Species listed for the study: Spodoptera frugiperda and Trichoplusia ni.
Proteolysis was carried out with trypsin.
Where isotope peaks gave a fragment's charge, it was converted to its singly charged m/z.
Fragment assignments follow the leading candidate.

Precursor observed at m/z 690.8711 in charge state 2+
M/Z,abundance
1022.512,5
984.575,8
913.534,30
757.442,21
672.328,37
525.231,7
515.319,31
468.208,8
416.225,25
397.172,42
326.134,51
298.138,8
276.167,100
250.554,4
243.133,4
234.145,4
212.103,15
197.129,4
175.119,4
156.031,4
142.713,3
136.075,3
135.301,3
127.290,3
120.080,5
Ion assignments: b3 = 326.134, b4 = 397.172, y5 = 515.319, y9 = 913.534, y7 = 757.442, y10 = 984.575, a3 = 298.138, b5 = 468.208, b6 = 525.231, y2 = 234.145, int(LE) = 243.133
Proposed sequence: DN[Ammonia-loss]LAAGVLEPAISK 70% or something unlisted 30%
Precursor neutral mass: 1379.728 Da